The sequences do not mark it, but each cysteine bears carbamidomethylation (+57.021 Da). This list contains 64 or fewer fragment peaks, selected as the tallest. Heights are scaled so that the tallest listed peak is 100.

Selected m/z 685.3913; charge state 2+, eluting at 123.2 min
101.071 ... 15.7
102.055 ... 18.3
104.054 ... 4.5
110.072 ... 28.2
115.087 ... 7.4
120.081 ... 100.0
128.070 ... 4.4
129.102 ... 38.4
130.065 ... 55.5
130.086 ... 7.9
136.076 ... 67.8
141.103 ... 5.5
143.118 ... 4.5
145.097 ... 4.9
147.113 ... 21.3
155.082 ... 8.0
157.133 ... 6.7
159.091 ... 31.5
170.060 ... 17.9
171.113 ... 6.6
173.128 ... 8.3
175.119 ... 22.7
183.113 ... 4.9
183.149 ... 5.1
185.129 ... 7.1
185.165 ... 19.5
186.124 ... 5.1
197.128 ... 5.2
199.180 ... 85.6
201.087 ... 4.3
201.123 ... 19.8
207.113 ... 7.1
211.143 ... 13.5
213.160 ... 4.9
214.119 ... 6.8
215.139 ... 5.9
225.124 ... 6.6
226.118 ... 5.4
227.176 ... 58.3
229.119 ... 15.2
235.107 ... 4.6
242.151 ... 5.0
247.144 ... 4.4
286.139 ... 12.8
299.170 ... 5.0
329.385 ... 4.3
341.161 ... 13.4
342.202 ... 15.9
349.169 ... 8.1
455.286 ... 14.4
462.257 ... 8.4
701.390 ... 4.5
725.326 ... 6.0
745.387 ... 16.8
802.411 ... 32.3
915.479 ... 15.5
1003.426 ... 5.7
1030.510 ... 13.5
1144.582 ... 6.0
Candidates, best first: {"LLLDIGPWLSDK": 0.99}
Modifications: none
Molecular formula: C65H104N14O18
Theoretical neutral mass: 1368.7653 Da
Error: +2.0 ppm
Share of listed intensity explained: 41%
Observed mass: 1368.768 Da
Order taken from the database: P7-W8, S10-D11
Interpreted peaks: 147.11 (y1), 349.17 (y3), 462.26 (y4), 745.39 (y6), 802.41 (y7), 915.48 (y8), 1030.51 (y9), 227.18 (b2), 455.29 (b4), 129.10 (y1-H2O), 130.09 (y1-NH3), 199.18 (a2), 286.14 (internal DIG), 341.16 (internal GPW), 342.20 (internal LLD), 159.09 (imm. W)

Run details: Organism: Glycine max. Sample details: material: leaf; setting: growth chamber, vermiculite; time: 28 days after planting. Proteolytic enzyme: trypsin. Measurements were performed with Q Exactive HF as the instrument.